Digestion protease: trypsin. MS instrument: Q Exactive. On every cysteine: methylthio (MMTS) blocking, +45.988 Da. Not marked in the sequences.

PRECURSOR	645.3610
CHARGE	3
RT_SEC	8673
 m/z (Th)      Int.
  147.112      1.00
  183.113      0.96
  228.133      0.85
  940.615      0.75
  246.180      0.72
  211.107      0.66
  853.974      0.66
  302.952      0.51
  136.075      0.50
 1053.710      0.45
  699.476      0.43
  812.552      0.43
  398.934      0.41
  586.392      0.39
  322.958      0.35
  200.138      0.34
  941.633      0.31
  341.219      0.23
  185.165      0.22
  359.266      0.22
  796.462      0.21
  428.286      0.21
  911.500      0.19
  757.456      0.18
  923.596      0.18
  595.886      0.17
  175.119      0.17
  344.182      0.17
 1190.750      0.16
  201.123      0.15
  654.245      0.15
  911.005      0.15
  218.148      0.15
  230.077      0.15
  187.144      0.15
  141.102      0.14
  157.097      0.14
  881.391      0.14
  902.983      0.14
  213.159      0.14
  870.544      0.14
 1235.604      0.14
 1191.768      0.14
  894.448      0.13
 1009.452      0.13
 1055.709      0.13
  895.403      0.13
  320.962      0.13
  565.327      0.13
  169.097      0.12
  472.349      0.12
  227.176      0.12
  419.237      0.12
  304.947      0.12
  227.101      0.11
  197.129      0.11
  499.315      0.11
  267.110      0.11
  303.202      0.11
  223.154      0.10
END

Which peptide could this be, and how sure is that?
LNN(+0.98)GTNEHIQLLNLLVK - almost certain

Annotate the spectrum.
147.112 (y1), 185.165 (internal-LV-CO), 200.138 (a2), 211.107 (b2-NH3), 213.159 (internal-LV), 227.176 (internal-LL), 228.133 (b2), 230.077 (internal-NN(+0.98)), 246.180 (y2), 267.110 (internal-EH), 341.219 (internal-LLN), 359.266 (y3), 472.349 (y4), 586.392 (y5), 595.886 (y10++), 699.476 (y6), 796.462 (y14++), 812.552 (y7), 853.974 (y15++), 911.005 (y16++), 911.500 (y16++ M+1), 923.596 (y8-NH3), 940.615 (y8), 1053.710 (y9), 1190.750 (y10), 1235.604 (b11)

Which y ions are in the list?
y1, y2, y3, y4, y5, y6, y7, y8, y9, y10, y14, y15 and y16.